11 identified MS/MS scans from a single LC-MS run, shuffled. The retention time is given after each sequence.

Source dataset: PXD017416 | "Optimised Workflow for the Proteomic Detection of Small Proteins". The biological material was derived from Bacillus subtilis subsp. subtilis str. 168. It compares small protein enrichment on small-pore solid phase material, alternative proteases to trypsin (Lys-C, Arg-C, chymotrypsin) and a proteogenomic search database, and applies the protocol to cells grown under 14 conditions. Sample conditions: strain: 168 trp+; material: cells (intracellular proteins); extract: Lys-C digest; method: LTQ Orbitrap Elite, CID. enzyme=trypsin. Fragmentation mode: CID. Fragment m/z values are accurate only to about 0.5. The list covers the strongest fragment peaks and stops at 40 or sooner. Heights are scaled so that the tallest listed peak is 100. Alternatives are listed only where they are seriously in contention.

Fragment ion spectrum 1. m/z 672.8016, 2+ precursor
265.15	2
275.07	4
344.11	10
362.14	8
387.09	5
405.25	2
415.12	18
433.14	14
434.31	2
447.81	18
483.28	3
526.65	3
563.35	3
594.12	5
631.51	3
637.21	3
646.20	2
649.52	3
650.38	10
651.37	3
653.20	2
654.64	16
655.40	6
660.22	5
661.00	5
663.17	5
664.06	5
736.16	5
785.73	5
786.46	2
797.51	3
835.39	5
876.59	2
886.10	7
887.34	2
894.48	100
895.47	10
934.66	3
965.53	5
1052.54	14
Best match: EYSAPFSEEASK (high)
Fragment matches:
- a2+, 265.15
- b2-H2O+, 275.07
- b3-H2O+, 362.14
- b4-H2O+, 433.14
- y4+, 434.31
- y8++, 447.81
- y9++, 483.28
- y5+, 563.35
- y6+, 650.38
- y6+ iso1, 651.37
- y7+, 797.51
- y8+, 894.48
- y8+ iso1, 895.47
- y9+, 965.53
- y10+, 1052.54
tR = 26.7 min

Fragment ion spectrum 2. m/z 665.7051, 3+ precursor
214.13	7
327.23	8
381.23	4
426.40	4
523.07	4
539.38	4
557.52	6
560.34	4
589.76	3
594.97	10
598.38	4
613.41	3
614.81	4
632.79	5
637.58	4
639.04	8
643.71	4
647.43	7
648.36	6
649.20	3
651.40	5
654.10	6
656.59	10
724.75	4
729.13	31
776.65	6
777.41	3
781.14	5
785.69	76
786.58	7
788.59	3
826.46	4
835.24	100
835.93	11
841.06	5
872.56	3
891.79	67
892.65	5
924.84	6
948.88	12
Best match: VNIVIIDDHQLFREGVK (high)
Fragment matches:
- b2+, 214.13
- b3+, 327.23
- b4+, 426.40
- b5+, 539.38
- y9++, 557.52
- y15+++, 594.97
- y10++, 614.81
- y12++, 729.13
- y13++, 785.69
- y14++, 835.24
- y15++, 891.79
- y16++, 948.88
tR = 40.4 min

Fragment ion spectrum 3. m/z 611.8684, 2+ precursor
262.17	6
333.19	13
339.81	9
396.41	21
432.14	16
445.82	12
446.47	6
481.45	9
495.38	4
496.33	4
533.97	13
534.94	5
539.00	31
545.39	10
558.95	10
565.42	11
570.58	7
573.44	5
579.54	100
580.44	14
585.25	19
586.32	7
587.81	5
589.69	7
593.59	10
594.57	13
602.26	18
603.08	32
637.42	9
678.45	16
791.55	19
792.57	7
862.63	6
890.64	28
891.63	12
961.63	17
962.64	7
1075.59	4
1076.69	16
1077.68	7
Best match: IRASHILVADK (high)
Fragment matches:
- y2+, 262.17
- y3+, 333.19
- b6++, 339.81
- b7++, 396.41
- b8++, 445.82
- b9++, 481.45
- b10++, 539.00
- y5+, 545.39
- b5+, 565.42
- p-H2O++, 603.08
- b6+, 678.45
- b7+, 791.55
- b7+ iso1, 792.57
- a8+, 862.63
- b8+, 890.64
- b8+ iso1, 891.63
- b9+, 961.63
- b9+ iso1, 962.64
- b10+, 1076.69
- b10+ iso1, 1077.68
tR = 14.7 min

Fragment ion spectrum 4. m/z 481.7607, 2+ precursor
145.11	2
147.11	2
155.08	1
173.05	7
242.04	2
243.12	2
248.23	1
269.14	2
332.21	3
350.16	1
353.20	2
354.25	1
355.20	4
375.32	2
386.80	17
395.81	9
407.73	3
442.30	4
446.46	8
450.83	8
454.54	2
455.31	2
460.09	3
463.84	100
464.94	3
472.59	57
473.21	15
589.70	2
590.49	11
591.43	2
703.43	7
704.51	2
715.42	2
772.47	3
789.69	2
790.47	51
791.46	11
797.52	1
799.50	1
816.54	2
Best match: ATSLNDLTK (high)
Fragment matches:
- a2+, 145.11
- y1+, 147.11
- b2+, 173.05
- y2+, 248.23
- b4-H2O+, 355.20
- y7-H2O++, 386.80
- y7++, 395.81
- y8++, 446.46
- p-H2O++, 472.59
- y5+, 590.49
- y5+ iso1, 591.43
- y6+, 703.43
- y6+ iso1, 704.51
- b7+, 715.42
- y7-H2O+, 772.47
- y7+, 790.47
- y7+ iso1, 791.46
tR = 22.4 min

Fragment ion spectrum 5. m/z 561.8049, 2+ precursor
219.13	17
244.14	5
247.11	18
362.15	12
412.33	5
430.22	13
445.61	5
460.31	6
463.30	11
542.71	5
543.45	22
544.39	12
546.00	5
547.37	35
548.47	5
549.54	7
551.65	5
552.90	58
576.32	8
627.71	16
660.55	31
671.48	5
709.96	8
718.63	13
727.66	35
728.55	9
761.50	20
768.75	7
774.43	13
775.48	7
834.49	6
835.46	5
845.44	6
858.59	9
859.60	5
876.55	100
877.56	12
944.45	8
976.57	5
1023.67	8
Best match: VFDTISEALK (high)
Fragment matches:
- a2+, 219.13
- b2+, 247.11
- b3+, 362.15
- y4+, 460.31
- b4+, 463.30
- y5+, 547.37
- y5+ iso1, 548.47
- p-H2O++, 552.90
- b5+, 576.32
- y6+, 660.55
- y7+, 761.50
- b7-H2O+, 774.43
- b7-H2O+ iso1, 775.48
- b8-H2O+, 845.44
- y8-H2O+, 858.59
- y8-H2O+ iso1, 859.60
- y8+, 876.55
- y8+ iso1, 877.56
- b9+, 976.57
- y9+, 1023.67
tR = 40.3 min

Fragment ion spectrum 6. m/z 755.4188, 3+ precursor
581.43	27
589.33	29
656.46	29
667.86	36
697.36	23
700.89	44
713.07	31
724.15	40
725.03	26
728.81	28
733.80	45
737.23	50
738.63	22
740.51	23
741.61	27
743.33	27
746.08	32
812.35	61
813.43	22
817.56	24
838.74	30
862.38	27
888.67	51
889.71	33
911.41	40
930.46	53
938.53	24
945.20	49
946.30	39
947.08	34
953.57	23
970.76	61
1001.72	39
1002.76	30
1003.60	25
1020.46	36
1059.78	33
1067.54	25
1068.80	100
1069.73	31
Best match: KPVFAIC(cam)HGPQVLIDTDLLK (high)
Fragment matches:
- y5+, 589.33
- b6+ or y12++, 656.46
- b12++, 667.86
- y7+, 817.56
- b15++, 838.74
- y8+, 930.46
- b8+, 953.57
- y17++, 970.76
- y18++, 1020.46
- b19++, 1059.78
- y19++, 1068.80
tR = 45.2 min

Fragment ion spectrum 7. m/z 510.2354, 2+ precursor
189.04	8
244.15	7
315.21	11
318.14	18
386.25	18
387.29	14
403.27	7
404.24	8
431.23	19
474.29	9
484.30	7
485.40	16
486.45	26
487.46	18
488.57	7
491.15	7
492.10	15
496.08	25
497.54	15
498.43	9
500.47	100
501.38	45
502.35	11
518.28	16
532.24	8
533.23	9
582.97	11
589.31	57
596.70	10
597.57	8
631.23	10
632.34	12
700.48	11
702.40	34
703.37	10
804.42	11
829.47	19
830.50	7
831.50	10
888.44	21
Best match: MGELANC(cam)PK (high)
Fragment matches:
- b2+, 189.04
- y2+, 244.15
- b3+, 318.14
- y3-H2O+, 386.25
- a4+, 403.27
- y3+, 404.24
- b4+, 431.23
- a5+, 474.29
- b5-H2O+, 484.30
- y4+, 518.28
- y5+, 589.31
- y6+, 702.40
- y6+ iso1, 703.37
- y7+, 831.50
- y8+, 888.44
tR = 15.8 min

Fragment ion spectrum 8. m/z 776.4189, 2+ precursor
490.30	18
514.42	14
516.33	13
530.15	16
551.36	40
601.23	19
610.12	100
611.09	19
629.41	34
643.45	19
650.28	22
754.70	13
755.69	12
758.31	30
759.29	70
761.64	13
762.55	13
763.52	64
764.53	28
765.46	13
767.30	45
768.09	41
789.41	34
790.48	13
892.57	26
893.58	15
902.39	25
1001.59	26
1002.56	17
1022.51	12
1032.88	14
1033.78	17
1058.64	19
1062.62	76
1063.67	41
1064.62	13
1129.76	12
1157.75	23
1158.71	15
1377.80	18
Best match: GFERGLELVGVGYR (high)
Fragment matches:
- b4+, 490.30
- b5-NH3+ or b10++, 530.15
- y5+, 551.36
- y11++, 610.12
- b6-NH3+, 643.45
- y6+, 650.28
- y7+, 763.52
- y7+ iso1, 764.53
- p-H2O++, 767.30
- b7+, 789.41
- b7+ iso1, 790.48
- y8+, 892.57
- y8+ iso1, 893.58
- b8+, 902.39
- b9+, 1001.59
- b9+ iso1, 1002.56
- b10+, 1058.64
- y10+, 1062.62
- y10+ iso1, 1063.67
- b11+, 1157.75
- b11+ iso1, 1158.71
- b13+, 1377.80
tR = 40.1 min

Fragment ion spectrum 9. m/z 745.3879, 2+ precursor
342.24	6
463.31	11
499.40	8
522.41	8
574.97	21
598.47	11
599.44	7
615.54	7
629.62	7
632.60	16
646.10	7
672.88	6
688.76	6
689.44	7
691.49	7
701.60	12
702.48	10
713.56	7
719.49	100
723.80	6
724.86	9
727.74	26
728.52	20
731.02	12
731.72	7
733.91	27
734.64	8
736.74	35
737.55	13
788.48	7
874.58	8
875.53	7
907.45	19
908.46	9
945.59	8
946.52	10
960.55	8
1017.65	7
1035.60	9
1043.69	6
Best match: LLDLQSELDRC(cam)K (high)
Fragment matches:
- b3+, 342.24
- y3+, 463.31
- y9++, 574.97
- y10++, 632.60
- y5+, 691.49
- p-H2O++, 736.74
- y7+, 907.45
- y7+ iso1, 908.46
- y8-H2O+, 1017.65
- y8+, 1035.60
tR = 35.2 min

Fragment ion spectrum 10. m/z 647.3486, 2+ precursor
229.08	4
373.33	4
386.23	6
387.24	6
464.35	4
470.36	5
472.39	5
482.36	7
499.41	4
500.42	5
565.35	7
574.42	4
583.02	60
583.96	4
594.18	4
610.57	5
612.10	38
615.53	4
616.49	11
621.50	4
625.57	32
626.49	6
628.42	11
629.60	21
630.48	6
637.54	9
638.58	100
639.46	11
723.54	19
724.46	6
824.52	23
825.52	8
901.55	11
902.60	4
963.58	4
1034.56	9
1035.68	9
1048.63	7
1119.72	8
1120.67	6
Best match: EIARTGTTAFAR (high)
Fragment matches:
- y4+, 464.35
- b4+, 470.36
- y5+, 565.35
- y11++, 583.02
- b6+, 628.42
- p-H2O++, 638.58
- y7+, 723.54
- y7+ iso1, 724.46
- y8+, 824.52
- y8+ iso1, 825.52
- b9+, 901.55
- b9+ iso1, 902.60
- y9-NH3+, 963.58
- y10-NH3+, 1034.56
- b10+, 1048.63
- b11+, 1119.72
- b11+ iso1, 1120.67
tR = 17.3 min

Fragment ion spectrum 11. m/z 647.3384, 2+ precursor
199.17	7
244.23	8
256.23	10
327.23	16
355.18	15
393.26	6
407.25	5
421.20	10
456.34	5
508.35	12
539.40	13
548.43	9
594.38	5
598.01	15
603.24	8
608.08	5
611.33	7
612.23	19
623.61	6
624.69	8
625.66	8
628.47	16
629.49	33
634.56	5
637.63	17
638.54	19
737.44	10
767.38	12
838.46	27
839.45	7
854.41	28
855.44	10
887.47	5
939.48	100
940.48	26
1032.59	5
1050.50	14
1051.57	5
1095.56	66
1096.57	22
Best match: VVGVTTNDTYPK (high)
Fragment matches:
- b2+, 199.17
- y2+, 244.23
- b3+, 256.23
- a4+, 327.23
- b4+, 355.18
- y3+, 407.25
- b5+, 456.34
- y4+, 508.35
- b6-H2O+, 539.40
- y10++, 548.43
- y11++, 598.01
- p-H2O++, 638.54
- y6+, 737.44
- y7+, 838.46
- y7+ iso1, 839.45
- b9+, 887.47
- y8+, 939.48
- y8+ iso1, 940.48
- b10-H2O+, 1032.59
- b10+, 1050.50
- b10+ iso1, 1051.57
- y10+, 1095.56
- y10+ iso1, 1096.57
tR = 21.5 min